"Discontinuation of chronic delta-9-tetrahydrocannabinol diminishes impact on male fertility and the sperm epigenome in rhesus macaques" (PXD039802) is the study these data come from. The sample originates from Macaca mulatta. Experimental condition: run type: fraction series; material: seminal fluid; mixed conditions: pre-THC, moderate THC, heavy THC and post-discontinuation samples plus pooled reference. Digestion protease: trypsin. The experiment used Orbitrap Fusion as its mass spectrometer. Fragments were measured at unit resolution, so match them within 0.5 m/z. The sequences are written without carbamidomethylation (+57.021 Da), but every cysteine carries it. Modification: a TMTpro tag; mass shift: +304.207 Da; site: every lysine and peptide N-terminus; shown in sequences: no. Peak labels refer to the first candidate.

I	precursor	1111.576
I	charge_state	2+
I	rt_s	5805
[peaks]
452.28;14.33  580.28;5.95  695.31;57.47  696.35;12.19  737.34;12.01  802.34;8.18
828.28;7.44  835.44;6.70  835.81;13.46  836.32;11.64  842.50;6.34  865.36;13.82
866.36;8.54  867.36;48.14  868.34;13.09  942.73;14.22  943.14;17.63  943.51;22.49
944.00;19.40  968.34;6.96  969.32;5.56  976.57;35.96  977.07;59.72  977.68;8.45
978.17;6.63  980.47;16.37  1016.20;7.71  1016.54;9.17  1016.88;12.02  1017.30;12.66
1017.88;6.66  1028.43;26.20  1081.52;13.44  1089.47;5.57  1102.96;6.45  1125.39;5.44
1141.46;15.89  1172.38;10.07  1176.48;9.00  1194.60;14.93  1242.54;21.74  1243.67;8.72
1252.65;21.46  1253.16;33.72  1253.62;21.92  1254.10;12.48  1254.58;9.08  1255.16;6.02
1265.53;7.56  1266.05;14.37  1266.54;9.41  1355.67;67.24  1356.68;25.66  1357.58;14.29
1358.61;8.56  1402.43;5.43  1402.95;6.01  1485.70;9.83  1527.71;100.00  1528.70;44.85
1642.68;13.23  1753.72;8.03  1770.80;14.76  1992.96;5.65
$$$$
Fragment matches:
| m/z | ion |
|---|---|
| 737.34 | y6 |
| 865.36 | y7 |
| 1028.43 | y8 |
| 1141.46 | y9 |
| 1242.54 | y10 |
| 1355.67 | y11 |
| 1527.71 | y13 |
| 1642.68 | y14 |
| 1770.80 | y15 |
| 452.28 | b1 |
| 580.28 | b2 |
| 695.31 | b3 |
| 867.36 | b5 |
| 980.47 | b6 |
| 1081.52 | b7 |
| 1194.60 | b8 |
| 1485.70 | b10 |
| 1753.72 | y15-17 |
| 1176.48 | b8-18 |
| 696.35 | b3 isotope |
| 866.36 | y7 isotope |
| 868.34 | b5 isotope |
| 1243.67 | y10 isotope |
| 1356.68 | y11 isotope |
| 1528.70 | y13 isotope |
Best hit: FQDGDLTLYQSNTFLR (confidence 99%)
Formula: C94[13C]7H153N23[15N]2O31 | Calculated monoisotopic mass: 2221.1340 Da | Bond coverage: 9 of 15 | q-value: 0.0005 | Order not shown by the fragments: G4-D5, S11-R16